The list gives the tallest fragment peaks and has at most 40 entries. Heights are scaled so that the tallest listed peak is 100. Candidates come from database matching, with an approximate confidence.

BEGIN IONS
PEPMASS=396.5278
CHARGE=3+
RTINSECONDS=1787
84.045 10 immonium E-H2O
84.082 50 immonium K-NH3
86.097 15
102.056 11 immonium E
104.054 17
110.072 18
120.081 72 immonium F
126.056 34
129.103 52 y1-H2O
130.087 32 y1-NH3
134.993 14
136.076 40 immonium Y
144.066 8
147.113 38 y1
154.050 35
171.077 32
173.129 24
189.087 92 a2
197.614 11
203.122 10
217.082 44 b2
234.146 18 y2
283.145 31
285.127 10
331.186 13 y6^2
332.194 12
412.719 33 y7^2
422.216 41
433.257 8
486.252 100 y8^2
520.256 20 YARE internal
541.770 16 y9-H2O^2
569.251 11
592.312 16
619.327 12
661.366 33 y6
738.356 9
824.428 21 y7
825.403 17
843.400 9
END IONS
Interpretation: SEFYAREASK (0.99)
PTMs: none; Formula: C52H78N14O18; Precursor mass error: -0.2 ppm; Share of listed intensity explained: 64%; Backbone bonds with an ion: 5 of 9; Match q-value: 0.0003; Precursor neutral mass: 1186.562 Da

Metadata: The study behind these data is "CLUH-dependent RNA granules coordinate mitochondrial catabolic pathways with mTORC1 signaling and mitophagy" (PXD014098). Species of origin: Mus musculus. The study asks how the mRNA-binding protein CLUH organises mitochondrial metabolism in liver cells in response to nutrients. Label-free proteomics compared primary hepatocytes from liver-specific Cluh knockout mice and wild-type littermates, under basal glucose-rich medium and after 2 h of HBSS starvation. The sample: material: primary hepatocytes; genotype: liver-specific Cluh knockout. Digestion protease: trypsin. MS instrument: Q Exactive | fragmentation: HCD.